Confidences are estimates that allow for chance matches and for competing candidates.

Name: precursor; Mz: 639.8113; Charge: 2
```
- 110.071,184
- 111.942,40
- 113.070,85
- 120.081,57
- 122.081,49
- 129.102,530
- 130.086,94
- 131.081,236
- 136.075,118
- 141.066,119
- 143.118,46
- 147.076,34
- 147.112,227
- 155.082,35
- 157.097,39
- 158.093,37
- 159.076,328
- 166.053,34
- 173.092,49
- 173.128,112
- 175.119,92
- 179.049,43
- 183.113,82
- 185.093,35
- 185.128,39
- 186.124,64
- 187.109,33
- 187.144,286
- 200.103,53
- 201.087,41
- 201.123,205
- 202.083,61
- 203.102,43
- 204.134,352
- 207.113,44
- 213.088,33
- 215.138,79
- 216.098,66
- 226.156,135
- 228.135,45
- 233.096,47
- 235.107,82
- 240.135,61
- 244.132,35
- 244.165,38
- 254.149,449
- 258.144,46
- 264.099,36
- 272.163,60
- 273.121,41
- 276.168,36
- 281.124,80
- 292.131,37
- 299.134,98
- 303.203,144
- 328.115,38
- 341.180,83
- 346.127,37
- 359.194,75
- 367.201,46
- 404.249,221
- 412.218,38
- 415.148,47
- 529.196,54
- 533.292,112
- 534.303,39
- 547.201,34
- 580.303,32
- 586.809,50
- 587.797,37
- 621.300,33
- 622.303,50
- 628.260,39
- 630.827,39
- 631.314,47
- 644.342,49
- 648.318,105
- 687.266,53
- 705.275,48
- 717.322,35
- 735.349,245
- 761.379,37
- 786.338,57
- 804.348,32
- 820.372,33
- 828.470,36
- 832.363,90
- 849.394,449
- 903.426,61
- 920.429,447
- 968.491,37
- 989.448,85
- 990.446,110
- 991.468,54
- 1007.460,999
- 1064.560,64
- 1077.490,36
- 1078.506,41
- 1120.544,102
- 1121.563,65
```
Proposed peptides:
- GTISANSDETVGK (confidence 99%)
Mods: none
Molecular formula: C51H87N15O23
Monoisotopic mass: 1277.6099 Da
Bond coverage: 11 of 12
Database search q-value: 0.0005
Measured neutral mass: 1277.608 Da
Specificity: one end was not made by the enzyme
Fragment matches:
y1-H2O	129.102
y1-NH3	130.086
a2	131.081
b2-H2O	141.066
y1	147.112
int VG	157.097
b2	159.076
int IS-CO	173.128
int IS-H2O	183.113
y2-H2O	186.124
y2-NH3	187.109
int TI-CO	187.144
int IS	201.123
int NS	202.083
y2	204.134
int TI	215.138
int TVG-H2O	240.135
a3	244.165
b3-H2O	254.149
int TVG	258.144
b3	272.163
int SAN	273.121
y3	303.203
int DET-H2O	328.115
b4-H2O	341.180
int DET	346.127
b4	359.194
y4	404.249
b5-H2O	412.218
y5	533.292
y6	648.318
y7	735.349
y8-NH3	832.363
y8	849.394
y9	920.429
y10-H2O	989.448
y10	1007.460
y11	1120.544

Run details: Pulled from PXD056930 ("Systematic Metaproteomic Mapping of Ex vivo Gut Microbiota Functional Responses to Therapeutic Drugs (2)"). Sample conditions: organism: human gut metagenome; material: feces (ex vivo cultured gut microbiota). Cleavage enzyme: trypsin. Instrument and fragmentation method: Orbitrap Exploris 480, HCD.